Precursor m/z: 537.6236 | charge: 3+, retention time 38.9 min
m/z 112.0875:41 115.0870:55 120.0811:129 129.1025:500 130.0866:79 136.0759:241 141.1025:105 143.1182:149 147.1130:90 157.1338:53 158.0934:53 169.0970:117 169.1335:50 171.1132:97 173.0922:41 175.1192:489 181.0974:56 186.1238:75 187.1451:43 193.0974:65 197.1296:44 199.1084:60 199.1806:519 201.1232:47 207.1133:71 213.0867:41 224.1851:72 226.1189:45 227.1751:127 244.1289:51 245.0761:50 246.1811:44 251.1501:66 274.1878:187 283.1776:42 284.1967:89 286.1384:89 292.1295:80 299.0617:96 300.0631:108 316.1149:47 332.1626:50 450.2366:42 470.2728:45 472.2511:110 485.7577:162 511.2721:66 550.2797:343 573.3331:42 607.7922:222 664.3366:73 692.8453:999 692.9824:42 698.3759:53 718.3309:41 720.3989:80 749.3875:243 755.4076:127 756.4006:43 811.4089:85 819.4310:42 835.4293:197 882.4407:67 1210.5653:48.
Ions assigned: 175.1192 is y1 +R; 472.2511 is y4 +PAE; 450.2366 is y8 2+; 485.7577 is y9 2+ +A; 550.2797 is y10 2+ +E; 607.7922 is y11 2+ +D; 664.3366 is y12 2+ +L; 692.8453 is y13 2+ +G; 749.3875 is y14 2+ +L; 227.1751 is b2 +LL; 284.1967 is b3 +G; 158.0934 is y1-NH3; 811.4089 is y7-NH3; 882.4407 is y8-NH3; 199.1806 is a2; 141.1025 is internal PA-CO; 143.1182 is internal LG-CO; 169.0970 is internal PA; 171.1132 is internal LG; 245.0761 is internal DE; 286.1384 is internal GLD; 316.1149 is internal DEA; 112.0875 is R-NH3 immonium
Peptide matches: {"LLGLDEAAAERPAER": "99%"}
Share of listed intensity explained: 56%
Backbone bonds with an ion: 9 of 14
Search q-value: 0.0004
Observed mass: 1609.849 Da
Stretches of unproven order: A8-R11, P12-E14

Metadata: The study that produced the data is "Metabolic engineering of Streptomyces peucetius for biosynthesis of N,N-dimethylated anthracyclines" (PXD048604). Material from Streptomyces peucetius subsp. caesius was analysed. Proteolysis was carried out with trypsin. MS2 spectra: HCD, acquired on Q Exactive HF.